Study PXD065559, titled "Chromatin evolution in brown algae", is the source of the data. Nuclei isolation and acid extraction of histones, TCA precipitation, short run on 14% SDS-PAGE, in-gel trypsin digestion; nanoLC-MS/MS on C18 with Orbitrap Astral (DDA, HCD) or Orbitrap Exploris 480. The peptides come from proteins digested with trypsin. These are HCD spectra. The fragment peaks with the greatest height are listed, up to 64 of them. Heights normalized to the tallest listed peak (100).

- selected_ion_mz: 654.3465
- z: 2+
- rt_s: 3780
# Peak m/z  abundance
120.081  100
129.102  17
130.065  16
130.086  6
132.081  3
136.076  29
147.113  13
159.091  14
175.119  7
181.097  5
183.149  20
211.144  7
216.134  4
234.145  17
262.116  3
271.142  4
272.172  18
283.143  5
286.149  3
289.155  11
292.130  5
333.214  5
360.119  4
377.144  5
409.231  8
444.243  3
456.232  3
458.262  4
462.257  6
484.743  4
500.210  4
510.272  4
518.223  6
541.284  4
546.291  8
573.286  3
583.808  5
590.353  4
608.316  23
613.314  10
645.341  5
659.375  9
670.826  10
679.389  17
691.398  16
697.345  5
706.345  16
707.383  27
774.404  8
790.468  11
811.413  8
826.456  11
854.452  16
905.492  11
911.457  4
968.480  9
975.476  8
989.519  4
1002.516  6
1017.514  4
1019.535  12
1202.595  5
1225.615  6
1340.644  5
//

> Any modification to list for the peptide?
Yes; formylation on the N-terminus.

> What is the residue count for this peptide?
A total of 11 residues.

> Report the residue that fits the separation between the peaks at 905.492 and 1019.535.
The gap equals 114.043 and corresponds to asparagine (N), which has a residue mass of 114.043.

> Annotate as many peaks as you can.
y1 = 147.113 | y2 = 234.145 | y3 = 333.214 | y4 = 462.257 | y5 = 590.353 | y6 = 691.398 | y7 = 790.468 | y8 = 905.492 | y9 = 1019.535 | y9^2 = 510.272 | y10^2 = 583.808 | b2 = 289.155 | b4 = 518.223 | b8 = 975.476 | y1-18 = 129.102 | y1-17 = 130.086 | y2-18 = 216.134 | y4-18 = 444.243 | y9-17 = 1002.516 | b2-18 = 271.142 | b4-18 = 500.210 | parent-18^2 = 645.341 | FN internal = 262.116 | FND internal = 377.144 | VTKE internal = 458.262 | imm. F = 120.081

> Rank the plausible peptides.
[+27.9949]-IFNDVTKEVSK
Conf.: highly likely, 85%
Runners-up: anything else [less likely, 15%]

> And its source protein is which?
ATP synthase CF0 subunit B (atpF, A0A6B7IIW8, Scytosiphon promiscuus), residues 132 to 142.

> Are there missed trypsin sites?
The enzyme failed to cut after K7, giving a count of 1.